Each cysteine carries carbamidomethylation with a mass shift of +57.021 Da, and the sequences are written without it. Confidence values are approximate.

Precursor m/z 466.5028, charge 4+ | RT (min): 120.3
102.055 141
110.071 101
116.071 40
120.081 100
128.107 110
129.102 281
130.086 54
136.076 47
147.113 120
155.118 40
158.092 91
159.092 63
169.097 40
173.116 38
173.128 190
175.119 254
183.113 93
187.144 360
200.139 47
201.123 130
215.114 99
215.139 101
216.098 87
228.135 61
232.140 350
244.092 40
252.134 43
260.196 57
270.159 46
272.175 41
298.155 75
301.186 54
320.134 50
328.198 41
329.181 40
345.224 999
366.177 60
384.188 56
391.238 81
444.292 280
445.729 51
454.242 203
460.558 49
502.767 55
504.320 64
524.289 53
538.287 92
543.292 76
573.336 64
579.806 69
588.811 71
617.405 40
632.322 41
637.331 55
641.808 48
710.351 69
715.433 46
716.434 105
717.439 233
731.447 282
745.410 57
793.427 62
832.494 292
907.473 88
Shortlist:
1) KWIDIHNPATNEVIGR (0.99)
Modifications: none
Molecular formula: C83H131N25O24
Calculated monoisotopic mass: 1861.9799 Da
Error: +1.2 ppm
Share of listed intensity explained: 51%
Source protein: Methylmalonate-semialdehyde/malonate-semialdehyde dehydrogenase [acylating], mitochondrial (ALDH6A1, Q02252)
Residues: 55-70
Taxon: Homo sapiens
Order not shown by the fragments: K1-W2, I3-D4, I5-H6
Annotation:
102.055 141 immonium E
110.071 101 immonium H
116.071 40 ?
120.081 100 ?
128.107 110 ?
129.102 281 ?
130.086 54 ?
136.076 47 ?
147.113 120 ?
155.118 40 ?
158.092 91 b2++
159.092 63 immonium W
169.097 40 internal-PA
173.116 38 y3++
173.128 190 ?
175.119 254 y1
183.113 93 ?
187.144 360 ?
200.139 47 ?
201.123 130 ?
215.114 99 y2-NH3
215.139 101 ?
216.098 87 internal-TN
228.135 61 ?
232.140 350 y2
244.092 40 internal-NE
252.134 43 ?
260.196 57 ?
270.159 46 ?
272.175 41 ?
298.155 75 b2-NH3
301.186 54 ?
320.134 50 ?
328.198 41 y3-NH3
329.181 40 ?
345.224 999 y3
366.177 60 internal-DIH
384.188 56 internal-NPAT
391.238 81 ?
444.292 280 y4
445.729 51 b7-NH3++
454.242 203 b7++
460.558 49 ?
502.767 55 b8++
504.320 64 ?
524.289 53 ?
538.287 92 b9++
543.292 76 b4
573.336 64 y5
579.806 69 b10-H2O++
588.811 71 b10++
617.405 40 ?
632.322 41 ?
637.331 55 ?
641.808 48 ?
710.351 69 b12++
715.433 46 ?
716.434 105 ?
717.439 233 ?
731.447 282 ?
745.410 57 ?
793.427 62 b6
832.494 292 ?
907.473 88 b7

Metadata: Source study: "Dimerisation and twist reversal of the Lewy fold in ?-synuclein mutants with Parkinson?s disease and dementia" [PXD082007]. The biological source of the sample is Homo sapiens. The sample: material: brain; extract: sarkosyl-insoluble fraction; clinical group: Parkinson's disease; method: label-free LC-MS/MS, Q Exactive Plus. Enzymatic digestion was performed using trypsin. Fragmentation method: HCD.